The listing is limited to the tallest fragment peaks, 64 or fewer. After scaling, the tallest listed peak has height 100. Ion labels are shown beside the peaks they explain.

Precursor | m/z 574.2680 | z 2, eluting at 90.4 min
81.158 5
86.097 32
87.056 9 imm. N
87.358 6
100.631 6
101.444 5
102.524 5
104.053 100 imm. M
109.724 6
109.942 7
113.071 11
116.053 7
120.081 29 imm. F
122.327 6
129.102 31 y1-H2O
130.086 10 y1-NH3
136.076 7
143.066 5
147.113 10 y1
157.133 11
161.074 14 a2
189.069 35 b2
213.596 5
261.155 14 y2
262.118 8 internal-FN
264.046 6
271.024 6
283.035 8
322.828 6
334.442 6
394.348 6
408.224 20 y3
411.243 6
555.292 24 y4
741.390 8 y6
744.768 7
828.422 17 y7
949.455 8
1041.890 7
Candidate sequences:
1) MGMSSVFFNK: 0.99
Modified residues: none; Theoretical neutral mass: 1146.5202 Da; Explained intensity: 64%; Bonds covered: 7 of 9; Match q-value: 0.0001; From protein: Aldehyde dehydrogenase 1 family member L1 (ALDH1L1, A0A671UEE5); Protein positions: 742-751; Organism: Sparus aurata; Observed mass: 1146.521 Da; Order not fixed by the main ion series: M1-G2, S5-V6

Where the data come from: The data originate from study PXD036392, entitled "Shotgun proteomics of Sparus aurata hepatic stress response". Species: Sparus aurata. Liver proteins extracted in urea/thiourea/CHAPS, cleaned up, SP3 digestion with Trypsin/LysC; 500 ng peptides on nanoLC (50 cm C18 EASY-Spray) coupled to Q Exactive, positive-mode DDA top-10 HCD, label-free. Recorded for this sample: material: liver; trial: overcrowding; time: 54 days. Protein digestion was performed with trypsin. Note that the instrument was Q Exactive.